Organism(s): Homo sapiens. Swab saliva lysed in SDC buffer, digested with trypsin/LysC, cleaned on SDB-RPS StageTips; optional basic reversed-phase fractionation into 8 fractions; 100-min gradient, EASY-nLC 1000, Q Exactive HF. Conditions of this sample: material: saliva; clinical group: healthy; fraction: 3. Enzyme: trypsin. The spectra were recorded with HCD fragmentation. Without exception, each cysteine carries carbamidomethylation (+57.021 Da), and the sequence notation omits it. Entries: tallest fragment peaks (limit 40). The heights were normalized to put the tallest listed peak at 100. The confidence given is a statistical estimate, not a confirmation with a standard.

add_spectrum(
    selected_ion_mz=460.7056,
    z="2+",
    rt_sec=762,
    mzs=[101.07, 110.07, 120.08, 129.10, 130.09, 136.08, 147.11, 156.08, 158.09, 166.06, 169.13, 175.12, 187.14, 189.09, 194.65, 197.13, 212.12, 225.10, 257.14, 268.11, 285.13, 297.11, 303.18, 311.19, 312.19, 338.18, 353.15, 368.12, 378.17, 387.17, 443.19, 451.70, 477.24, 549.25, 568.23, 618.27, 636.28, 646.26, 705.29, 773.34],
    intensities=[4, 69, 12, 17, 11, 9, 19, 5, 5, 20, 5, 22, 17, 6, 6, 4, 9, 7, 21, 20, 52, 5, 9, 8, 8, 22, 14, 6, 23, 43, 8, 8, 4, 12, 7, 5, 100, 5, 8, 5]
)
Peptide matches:
1. FHSMN[+0.9840]QR, likely, 70%
2. FHSMNQ[+0.9840]R, unlikely, 30%
The doubt is over which residue is modified.
Observed mass: 919.397 Da
Annotation for the first candidate: y1 at 175.12 | y2 at 303.18 | y4 at 549.25 | y5 at 636.28 | y6 at 773.34 | y6(2+) at 387.17 | b2 at 285.13 | y1-17 at 158.09 | y5-18 at 618.27 | y6-18(2+) at 378.17 | a2 at 257.14 | p-18(2+) at 451.70 | internal-HS at 225.10 | imm Q at 101.07 | imm H at 110.07 | imm F at 120.08